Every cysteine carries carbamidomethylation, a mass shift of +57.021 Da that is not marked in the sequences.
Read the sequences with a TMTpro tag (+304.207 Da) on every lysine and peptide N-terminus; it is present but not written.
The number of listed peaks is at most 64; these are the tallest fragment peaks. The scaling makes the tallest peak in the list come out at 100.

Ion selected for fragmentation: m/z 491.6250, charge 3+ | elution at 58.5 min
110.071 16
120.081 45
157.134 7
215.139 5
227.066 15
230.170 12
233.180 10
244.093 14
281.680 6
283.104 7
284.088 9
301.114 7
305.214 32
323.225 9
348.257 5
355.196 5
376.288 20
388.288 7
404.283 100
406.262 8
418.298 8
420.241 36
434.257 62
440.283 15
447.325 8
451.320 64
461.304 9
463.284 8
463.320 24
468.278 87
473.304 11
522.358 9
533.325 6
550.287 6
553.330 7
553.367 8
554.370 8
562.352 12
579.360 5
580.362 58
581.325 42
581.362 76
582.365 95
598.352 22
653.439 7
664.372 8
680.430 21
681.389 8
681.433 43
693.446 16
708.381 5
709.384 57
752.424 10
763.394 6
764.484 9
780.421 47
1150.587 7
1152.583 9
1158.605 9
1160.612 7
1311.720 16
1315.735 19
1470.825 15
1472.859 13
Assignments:
  120.08 immonium F
  281.68 y(2)-H2O 2+
  305.21 intact tag
  406.26 a(1)
  434.26 b(1)
  451.32 y(1)
  553.33 a(2)
  562.35 y(2)-H2O
  580.36 y(2)
  581.33 b(2)
  681.39 a(3)
  693.45 y(3)
  709.38 b(3)
  752.42 a(4)
  763.39 b(4)-NH3
  764.48 y(4)
  780.42 b(4)
  1472.86 prec
Best candidate: EFQALEK
Certainty: 99%
Competing matches: -
Formula: C55[13C]14H111N11[15N]4O19; Calculated monoisotopic mass: 1471.8532 Da; Precursor mass error: -0.0 ppm; Bond coverage: 6 of 6; Measured neutral mass: 1471.853 Da; Order not shown by the fragments: none

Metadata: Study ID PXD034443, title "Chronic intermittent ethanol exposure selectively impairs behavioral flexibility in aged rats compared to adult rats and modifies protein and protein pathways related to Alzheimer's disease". Organism(s): Rattus norvegicus. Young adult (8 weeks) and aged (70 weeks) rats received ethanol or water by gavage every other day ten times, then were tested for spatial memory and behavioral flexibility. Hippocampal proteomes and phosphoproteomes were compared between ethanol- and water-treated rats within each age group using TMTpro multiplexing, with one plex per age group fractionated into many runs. The sample: material: hippocampus; time: aged (70 weeks old at start); tmt mix: ethanol gavage and water gavage rats; fraction: 1. The protein sample was treated with trypsin for digestion. Data were collected on Q Exactive HF.